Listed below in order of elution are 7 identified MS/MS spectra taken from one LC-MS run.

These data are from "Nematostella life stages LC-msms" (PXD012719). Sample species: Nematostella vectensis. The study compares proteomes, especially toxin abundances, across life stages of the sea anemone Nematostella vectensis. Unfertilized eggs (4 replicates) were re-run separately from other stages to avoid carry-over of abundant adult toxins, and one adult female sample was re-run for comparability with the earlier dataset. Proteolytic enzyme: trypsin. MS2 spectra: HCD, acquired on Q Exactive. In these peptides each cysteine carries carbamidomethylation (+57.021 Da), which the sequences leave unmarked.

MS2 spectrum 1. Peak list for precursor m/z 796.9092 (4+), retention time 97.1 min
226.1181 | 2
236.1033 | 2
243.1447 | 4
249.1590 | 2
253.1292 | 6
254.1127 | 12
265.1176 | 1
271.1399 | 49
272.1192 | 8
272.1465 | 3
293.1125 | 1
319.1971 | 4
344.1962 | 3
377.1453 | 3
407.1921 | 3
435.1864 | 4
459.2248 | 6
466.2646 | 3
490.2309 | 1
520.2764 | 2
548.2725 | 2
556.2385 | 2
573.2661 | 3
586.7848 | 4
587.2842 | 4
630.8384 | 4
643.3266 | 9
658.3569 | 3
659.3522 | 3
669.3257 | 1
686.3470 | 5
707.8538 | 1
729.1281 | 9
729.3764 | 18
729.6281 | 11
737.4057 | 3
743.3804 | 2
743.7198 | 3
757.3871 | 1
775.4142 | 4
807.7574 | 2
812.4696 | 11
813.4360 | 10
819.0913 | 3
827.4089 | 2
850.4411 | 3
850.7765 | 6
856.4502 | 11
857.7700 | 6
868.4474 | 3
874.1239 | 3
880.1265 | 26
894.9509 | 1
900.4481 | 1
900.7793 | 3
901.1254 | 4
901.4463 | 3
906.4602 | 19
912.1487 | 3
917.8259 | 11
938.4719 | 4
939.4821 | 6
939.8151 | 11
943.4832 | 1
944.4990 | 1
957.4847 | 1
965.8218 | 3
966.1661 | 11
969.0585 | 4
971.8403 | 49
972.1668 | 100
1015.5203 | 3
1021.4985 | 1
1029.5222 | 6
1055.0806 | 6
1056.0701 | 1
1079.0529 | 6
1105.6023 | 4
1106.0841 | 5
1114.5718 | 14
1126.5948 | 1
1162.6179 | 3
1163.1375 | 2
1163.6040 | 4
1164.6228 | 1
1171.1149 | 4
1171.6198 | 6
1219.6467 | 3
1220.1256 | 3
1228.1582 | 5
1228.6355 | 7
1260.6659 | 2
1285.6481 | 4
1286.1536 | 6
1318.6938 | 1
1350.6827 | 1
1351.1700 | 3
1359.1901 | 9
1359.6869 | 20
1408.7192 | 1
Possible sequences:
1. NGVPVFDNLAVNRPCVNGPPKGQTWFTAK selected as M+1 | 0.99
Matched intensity: 65%
Interpreted peaks: y26+++ isotope (972.1668), y26+++ (971.8403), b3+ (271.1399), b25++ (1359.6869), y24+++ (906.4602), y26++++ isotope (729.3764), y20++ (1114.5718), b3-NH3+ (254.1127), y26++++ 2nd isotope (729.6281), y25+++ isotope (939.8151), y26++++ (729.1281), y24++ (1359.1901), internal PVFD (459.2248), y23++ isotope (1286.1536), y18++ (1029.5222), y19++ (1079.0529), y21++ isotope (1171.6198), y25+++ (939.4821), b3-H2O+ (253.1292), internal PVFDNL (686.3470), y10+ (1163.6040), a3+ (243.1447), y3+ (319.1971), y8+ (938.4719), y11++ (630.8384), y21++ (1171.1149), y23++ (1285.6481), y21-NH3++ (1162.6179), y20+++ isotope (743.7198), internal PVF (344.1962), y22+++ (819.0913), internal PVFDN (573.2661), y4+ (466.2646), b25-NH3++ (1351.1700), y12++ (659.3522), internal FDN (377.1453), y11+ (1260.6659), b15++ (827.4089), y20+++ (743.3804), b25-H2O++ (1350.6827), y14-NH3++ (757.3871), y25++ (1408.7192), y13-NH3++ (707.8538), internal FDNL (490.2309), b11+ (1126.5948)

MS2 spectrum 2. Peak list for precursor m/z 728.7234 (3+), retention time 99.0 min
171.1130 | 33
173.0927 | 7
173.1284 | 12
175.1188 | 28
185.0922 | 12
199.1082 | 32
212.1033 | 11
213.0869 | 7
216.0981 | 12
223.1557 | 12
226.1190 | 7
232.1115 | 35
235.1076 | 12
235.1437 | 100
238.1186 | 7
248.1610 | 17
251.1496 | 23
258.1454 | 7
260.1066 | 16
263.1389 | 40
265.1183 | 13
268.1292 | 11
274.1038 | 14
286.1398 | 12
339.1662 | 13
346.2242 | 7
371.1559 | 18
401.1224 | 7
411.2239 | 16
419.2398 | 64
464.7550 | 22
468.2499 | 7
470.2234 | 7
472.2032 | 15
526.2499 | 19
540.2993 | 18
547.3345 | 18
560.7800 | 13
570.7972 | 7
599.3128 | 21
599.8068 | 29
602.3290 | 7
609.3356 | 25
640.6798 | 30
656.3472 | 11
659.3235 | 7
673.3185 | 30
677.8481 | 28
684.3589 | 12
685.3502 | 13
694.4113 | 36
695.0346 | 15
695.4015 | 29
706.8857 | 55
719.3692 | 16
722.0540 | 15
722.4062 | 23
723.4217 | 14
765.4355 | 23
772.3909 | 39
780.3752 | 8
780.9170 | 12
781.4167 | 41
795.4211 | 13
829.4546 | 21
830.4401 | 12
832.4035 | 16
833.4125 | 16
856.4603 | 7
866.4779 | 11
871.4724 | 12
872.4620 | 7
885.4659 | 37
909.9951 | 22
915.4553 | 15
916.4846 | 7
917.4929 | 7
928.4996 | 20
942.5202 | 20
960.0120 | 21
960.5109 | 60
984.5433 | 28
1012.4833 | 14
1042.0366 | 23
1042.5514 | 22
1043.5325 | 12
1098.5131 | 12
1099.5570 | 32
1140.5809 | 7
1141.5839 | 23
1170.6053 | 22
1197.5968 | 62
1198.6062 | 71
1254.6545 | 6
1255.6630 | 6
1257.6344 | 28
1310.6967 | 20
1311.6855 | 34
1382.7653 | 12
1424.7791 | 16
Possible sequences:
1. VYTSGLHLIGPDYAFKPFR selected as M+3 | 0.99
Matched intensity: 38%
Interpreted peaks: a2+ (235.1437), y10+ isotope (1198.6062), y3+ (419.2398), y10+ (1197.5968), y17++ isotope (960.5109), y13++ isotope (781.4167), b2+ (263.1389), y5+ (694.4113), b9+ (984.5433), y1+ (175.1188), y6+ (765.4355), y9+ isotope (1141.5839), y7++ (464.7550), y10++ (599.3128), y17++ (960.0120), y7+ (928.4996), y11+ (1310.6967), y4+ (547.3345), precursor-NH3+++ (722.0540), y8+ (1043.5325), y13++ (780.9170), b8+ (871.4724), y9++ (570.7972), y9+ (1140.5809), internal SGL (258.1454)

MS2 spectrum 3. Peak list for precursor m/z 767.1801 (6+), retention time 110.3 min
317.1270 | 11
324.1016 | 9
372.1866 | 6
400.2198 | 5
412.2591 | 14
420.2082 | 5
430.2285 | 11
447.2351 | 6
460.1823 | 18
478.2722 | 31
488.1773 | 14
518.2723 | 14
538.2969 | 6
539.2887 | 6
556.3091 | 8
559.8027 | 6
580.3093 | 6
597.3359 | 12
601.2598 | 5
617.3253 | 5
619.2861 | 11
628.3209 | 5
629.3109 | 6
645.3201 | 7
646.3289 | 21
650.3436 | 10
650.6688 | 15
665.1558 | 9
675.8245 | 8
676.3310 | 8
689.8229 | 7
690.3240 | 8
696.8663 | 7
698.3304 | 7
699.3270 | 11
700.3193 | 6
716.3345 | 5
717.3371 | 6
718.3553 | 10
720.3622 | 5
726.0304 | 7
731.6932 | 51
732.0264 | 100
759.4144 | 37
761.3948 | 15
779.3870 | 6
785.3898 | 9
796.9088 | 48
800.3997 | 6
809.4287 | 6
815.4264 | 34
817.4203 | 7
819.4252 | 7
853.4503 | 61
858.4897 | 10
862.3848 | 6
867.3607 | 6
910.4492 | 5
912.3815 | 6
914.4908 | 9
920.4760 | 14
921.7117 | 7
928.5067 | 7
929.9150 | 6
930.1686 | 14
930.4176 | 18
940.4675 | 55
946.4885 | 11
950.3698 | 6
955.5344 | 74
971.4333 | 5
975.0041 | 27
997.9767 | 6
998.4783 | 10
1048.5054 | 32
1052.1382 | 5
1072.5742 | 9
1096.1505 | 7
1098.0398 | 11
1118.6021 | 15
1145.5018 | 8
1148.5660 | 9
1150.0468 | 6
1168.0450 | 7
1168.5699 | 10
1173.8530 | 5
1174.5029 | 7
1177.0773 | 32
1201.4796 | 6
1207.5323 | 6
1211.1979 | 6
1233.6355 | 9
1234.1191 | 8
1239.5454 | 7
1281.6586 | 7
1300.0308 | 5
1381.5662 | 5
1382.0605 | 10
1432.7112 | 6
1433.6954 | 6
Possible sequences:
1. AINTGVCYPTSFMGCHAGDKESYDDFKDFYYPVIQAYHK selected as M+3 | 0.90
Matched intensity: 24%
Interpreted peaks: y8+ (955.5344), y6+ (759.4144), y8++ (478.2722), y5+ (646.3289), y9+ (1118.6021), y4+ (518.2723), internal GVC (317.1270), y7+ (858.4897), b6+ (556.3091), y10+ (1281.6586), y15+++ (645.3201), y31+++ (1239.5454), b7-H2O+ (698.3304), y5-NH3+ (629.3109), b6-H2O+ (538.2969), b6-NH3+ (539.2887), b8-NH3+ (862.3848), internal NTGV (372.1866), y18++ (1150.0468), b7+ isotope (717.3371), y9++ (559.8027), y3+ (447.2351), b4+ (400.2198), b7+ (716.3345)

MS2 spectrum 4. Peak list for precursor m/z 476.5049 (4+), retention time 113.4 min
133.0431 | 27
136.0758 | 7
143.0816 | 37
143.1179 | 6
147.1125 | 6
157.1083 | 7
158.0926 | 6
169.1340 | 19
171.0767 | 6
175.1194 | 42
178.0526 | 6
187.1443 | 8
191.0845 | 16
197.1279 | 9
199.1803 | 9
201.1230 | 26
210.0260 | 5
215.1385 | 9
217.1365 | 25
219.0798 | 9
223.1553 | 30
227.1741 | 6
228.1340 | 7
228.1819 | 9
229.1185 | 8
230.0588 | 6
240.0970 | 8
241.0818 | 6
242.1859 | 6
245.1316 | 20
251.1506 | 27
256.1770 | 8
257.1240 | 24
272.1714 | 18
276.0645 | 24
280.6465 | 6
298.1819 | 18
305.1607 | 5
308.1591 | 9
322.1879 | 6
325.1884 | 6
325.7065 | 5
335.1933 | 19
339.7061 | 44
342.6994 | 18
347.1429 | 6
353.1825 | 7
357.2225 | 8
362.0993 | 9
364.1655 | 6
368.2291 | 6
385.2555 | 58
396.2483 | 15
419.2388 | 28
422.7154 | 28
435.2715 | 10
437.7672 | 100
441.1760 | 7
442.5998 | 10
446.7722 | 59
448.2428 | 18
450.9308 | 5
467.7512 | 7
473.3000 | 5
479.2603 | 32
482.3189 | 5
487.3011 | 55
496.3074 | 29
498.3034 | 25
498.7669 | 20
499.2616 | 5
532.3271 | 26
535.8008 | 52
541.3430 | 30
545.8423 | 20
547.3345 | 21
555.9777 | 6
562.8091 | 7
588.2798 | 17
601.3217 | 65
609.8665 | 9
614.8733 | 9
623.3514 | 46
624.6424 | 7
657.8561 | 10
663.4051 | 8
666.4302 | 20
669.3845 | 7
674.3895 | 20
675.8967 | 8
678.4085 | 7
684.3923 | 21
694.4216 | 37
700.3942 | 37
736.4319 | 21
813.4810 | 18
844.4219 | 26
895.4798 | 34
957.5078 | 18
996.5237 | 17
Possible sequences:
1. SMQQLLMLLCHKFPR selected as M+1 | 0.99
Matched intensity: 26%
Interpreted peaks: y9++ (601.3217), y8++ (535.8008), y1+ (175.1194), y7++ (479.2603), y3+ (419.2388), y6++ (422.7154), C(cam) immonium (133.0431), y6+ (844.4219), y4+ (547.3345), y5+ (684.3923), y7+ (957.5078), y2+ (272.1714), y5++ (342.6994), b5+ (588.2798), a2+ (191.0845), y10++ (657.8561), b2+ (219.0798), y1-H2O+ (157.1083), y1-NH3+ (158.0926), b3+ (347.1429)

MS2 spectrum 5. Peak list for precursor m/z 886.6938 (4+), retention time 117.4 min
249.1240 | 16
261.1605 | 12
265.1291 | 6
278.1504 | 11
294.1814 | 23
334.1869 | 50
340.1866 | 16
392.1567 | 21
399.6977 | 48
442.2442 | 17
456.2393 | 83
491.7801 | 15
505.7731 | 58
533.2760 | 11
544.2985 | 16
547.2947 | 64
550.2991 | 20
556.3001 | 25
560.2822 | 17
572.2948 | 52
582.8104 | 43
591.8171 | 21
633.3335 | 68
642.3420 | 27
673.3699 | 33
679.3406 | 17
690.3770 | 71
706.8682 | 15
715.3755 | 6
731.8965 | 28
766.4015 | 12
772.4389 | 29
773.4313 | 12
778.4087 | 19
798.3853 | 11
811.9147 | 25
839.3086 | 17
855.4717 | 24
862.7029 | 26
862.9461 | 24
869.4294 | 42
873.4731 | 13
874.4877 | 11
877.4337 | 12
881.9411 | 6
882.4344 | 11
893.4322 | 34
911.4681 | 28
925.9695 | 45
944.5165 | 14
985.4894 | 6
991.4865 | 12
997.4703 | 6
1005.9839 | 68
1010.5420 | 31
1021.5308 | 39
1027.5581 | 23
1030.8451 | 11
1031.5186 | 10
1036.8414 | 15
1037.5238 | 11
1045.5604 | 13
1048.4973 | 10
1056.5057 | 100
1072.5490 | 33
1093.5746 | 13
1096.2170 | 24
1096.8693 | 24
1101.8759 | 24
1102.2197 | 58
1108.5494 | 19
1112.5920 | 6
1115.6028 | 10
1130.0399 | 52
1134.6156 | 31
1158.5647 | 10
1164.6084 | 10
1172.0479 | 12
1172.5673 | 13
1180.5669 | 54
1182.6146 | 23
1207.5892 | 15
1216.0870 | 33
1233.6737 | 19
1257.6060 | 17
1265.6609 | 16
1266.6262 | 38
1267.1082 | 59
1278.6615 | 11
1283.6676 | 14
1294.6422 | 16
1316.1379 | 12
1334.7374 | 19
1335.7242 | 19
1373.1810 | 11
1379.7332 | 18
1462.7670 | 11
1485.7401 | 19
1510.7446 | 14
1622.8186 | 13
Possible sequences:
1. THPVHPELVTATFTCLDCQTVIKDVEQQFK selected as M+2 | 0.99
Matched intensity: 69%
Interpreted peaks: y17++ (1056.5057), b8++ (456.2393), y16++ (1005.9839), b12-H2O++ (633.3335), b10-H2O++ (547.2947), b9++ (505.7731), y28+++ isotope (1102.2197), y19++ (1180.5669), b5+ (572.2948), y18++ (1130.0399), internal HPV (334.1869), b7++ (399.6977), y15++ (925.9695), b11-H2O++ (582.8104), y14++ (869.4294), y8+ (1021.5308), y21++ (1266.6262), y7+ (893.4322), y20++ (1216.0870), internal PVHPEL (673.3699), b9+ (1010.5420), y9+ (1134.6156), b8+ (911.4681), y12++ (731.8965), b12++ (642.3420), y13++ (811.9147), b10++ (556.3001), y28+++ (1101.8759), y2+ (294.1814), b11+ (1182.6146), b11++ (591.8171), y4+ (550.2991), y10+ (1233.6737), y6+ (778.4087), y25++ (1485.7401), y11+ (1334.7374), internal PVHPE (560.2822), y5+ (679.3406), y21-H2O++ (1257.6060), internal PEL (340.1866), internal TF (249.1240), b12-H2O+ (1265.6609), a5+ (544.2985), b13-H2O++ (706.8682), y20-NH3++ (1207.5892), b12+ (1283.6676), y13+ (1622.8186), b10-H2O+ (1093.5746), y22++ (1316.1379), y19-NH3++ (1172.0479), b14++ (766.4015), b7+ (798.3853), y4-NH3+ (533.2760), b11-H2O+ (1164.6084), precursor-NH3++++ (881.9411), y16-NH3++ (997.4703)

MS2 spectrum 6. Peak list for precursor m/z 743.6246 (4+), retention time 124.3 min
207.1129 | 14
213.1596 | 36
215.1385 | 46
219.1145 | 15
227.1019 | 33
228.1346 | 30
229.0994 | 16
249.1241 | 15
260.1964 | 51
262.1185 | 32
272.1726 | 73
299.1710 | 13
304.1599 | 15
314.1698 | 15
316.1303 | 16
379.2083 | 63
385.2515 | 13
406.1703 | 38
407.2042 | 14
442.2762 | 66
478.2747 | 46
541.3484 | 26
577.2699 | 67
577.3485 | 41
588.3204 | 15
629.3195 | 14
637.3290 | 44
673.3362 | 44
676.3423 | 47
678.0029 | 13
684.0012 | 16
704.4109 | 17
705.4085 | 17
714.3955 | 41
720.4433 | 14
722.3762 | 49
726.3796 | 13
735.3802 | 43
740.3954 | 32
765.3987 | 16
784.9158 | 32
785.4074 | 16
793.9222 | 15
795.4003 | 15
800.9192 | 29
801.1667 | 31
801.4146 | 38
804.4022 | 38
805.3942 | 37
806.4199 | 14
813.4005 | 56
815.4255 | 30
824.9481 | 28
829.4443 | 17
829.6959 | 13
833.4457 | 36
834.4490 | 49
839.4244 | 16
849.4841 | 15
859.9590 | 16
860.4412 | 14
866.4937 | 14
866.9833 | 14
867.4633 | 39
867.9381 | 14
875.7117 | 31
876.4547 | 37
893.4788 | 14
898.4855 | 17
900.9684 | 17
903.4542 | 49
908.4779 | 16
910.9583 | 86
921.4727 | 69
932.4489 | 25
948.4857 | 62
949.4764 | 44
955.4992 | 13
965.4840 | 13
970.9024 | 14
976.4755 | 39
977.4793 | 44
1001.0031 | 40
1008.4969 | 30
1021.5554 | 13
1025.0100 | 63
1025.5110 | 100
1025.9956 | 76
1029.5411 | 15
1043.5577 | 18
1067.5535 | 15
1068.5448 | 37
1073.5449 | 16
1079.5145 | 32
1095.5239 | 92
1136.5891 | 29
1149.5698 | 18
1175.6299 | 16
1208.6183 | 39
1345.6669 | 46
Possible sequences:
1. IQHVVQESPMSFLQHIYQQVCIER selected as M+2 | 0.99
Matched intensity: 37%
Interpreted peaks: y16++ isotope (1025.5110), y8+ (1095.5239), y14++ (910.9583), b8+ (921.4727), y4+ (577.2699), b3+ (379.2083), y16++ (1025.0100), b8-H2O+ (903.4542), b7+ (834.4490), y5+ (676.3423), y10+ (1345.6669), b4+ (478.2747), y10++ (673.3362), b5+ (577.3485), y9+ (1208.6183), y15++ (976.4755), y6+ (804.4022), y12-H2O++ (784.9158), y7+ (932.4489), b10+ (1149.5698), b6+ (705.4085), b19+++ (765.3987), y12-NH3++ (785.4074), internal SPM (316.1303), y2+ (304.1599), y12++ (793.9222), a8+ (893.4788)

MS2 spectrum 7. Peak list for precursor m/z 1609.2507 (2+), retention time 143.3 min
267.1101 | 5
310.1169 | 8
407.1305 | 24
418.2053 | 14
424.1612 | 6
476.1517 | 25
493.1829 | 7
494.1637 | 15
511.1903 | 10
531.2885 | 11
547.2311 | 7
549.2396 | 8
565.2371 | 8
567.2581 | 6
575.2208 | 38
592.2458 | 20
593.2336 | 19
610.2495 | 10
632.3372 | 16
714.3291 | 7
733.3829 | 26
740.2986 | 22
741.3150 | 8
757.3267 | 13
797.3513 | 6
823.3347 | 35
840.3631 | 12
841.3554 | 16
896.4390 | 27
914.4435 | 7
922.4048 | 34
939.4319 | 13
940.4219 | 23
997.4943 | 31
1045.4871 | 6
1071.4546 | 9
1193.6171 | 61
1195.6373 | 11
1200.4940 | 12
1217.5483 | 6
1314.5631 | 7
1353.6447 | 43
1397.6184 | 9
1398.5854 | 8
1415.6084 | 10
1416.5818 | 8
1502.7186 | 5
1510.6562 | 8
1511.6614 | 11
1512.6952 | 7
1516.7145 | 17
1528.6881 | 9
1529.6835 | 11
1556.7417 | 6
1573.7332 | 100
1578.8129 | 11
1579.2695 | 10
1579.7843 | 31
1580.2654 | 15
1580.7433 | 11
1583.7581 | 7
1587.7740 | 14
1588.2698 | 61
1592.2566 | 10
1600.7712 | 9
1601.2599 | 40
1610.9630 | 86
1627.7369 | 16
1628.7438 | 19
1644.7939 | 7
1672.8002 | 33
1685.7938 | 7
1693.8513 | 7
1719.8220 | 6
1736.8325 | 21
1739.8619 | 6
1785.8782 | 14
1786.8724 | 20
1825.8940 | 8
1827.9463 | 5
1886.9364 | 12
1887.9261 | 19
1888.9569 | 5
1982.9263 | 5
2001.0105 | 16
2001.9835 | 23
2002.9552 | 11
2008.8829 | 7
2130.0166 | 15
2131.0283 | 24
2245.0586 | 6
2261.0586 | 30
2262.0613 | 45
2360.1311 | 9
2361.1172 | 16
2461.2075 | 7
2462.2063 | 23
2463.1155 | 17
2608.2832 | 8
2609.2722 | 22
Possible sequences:
1. [Carbamyl]-HENSVFTVMENTLVGYCPVTYTTLNER | 0.90
Precursor error: +0.4 ppm; Matched intensity: 51%
Interpreted peaks: y13+ (1573.7332), y10+ (1193.6171), y19+ isotope (2262.0613), y11+ (1353.6447), y14+ (1672.8002), y8+ (997.4943), y19+ (2261.0586), y7+ (896.4390), y6+ (733.3829), b3-NH3+ (407.1305), y18+ isotope (2131.0283), b8-NH3+ (940.4219), b6-NH3+ (740.2986), b5-H2O+ (592.2458), y15+ isotope (1786.8724), y16+ isotope (1887.9261), b5-NH3+ (593.2336), b14-NH3+ isotope (1628.7438), y12+ (1516.7145), y5+ (632.3372), y20+ isotope (2361.1172), b7-NH3+ (841.3554), b14-NH3+ (1627.7369), b4-NH3+ (494.1637), y18+ (2130.0166), y3+ (418.2053), y15+ (1785.8782), b8-H2O+ (939.4319), b6+ (757.3267), y16+ (1886.9364), b10-NH3+ (1200.4940), b7-H2O+ (840.3631), y4+ (531.2885), b13-NH3+ isotope (1529.6835), b4+ (511.1903), b9-NH3+ (1071.4546), y20+ (2360.1311), b13-NH3+ (1528.6881), b2+ (310.1169), b4-H2O+ (493.1829), b3+ (424.1612)